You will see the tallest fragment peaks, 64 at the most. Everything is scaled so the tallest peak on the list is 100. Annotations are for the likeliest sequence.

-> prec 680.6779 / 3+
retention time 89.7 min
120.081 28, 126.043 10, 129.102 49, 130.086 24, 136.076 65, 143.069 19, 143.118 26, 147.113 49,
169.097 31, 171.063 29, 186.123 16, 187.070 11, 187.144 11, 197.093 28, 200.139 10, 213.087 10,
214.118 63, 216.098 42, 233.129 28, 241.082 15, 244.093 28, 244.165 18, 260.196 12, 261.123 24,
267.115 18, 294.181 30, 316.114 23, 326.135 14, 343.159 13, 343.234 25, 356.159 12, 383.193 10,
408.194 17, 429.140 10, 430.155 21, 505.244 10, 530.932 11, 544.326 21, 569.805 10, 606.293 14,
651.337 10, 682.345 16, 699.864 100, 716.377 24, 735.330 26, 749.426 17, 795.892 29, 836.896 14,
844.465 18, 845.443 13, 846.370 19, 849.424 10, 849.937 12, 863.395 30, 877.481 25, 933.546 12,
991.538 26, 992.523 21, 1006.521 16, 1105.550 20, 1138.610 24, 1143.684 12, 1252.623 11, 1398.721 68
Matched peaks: 120.08: F immonium, 129.10: y1-H2O, 130.09: y1-NH3, 136.08: Y immonium, 147.11: y1, 186.12: a2, 187.07: int EG, 197.09: b2-NH3, 214.12: b2, 216.10: int NE-CO, 233.13: int PY-CO, 244.09: int NE, 261.12: int PY, 294.18: y2, 316.11: int EEG, 326.14: b3-NH3, 343.16: b3, 408.19: int PYF, 430.16: int NEEG, 544.33: y4, 569.81: y9++, 651.34: y10++, 682.35: b12-H2O++, 699.86: y11++, 716.38: y6, 844.47: y7, 991.54: y8, 1138.61: y9, 1398.72: y11
Shortlist: {"VNEEGIPYFFKGDHLFK": "99%"}
Share of listed intensity explained: 60%
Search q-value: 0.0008
Specificity: one end was not made by the enzyme

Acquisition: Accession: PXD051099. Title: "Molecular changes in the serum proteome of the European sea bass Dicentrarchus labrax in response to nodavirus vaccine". Species: Dicentrarchus labrax. The sample: material: blood serum. Protein cleavage by trypsin. The data come from Orbitrap Exploris 480.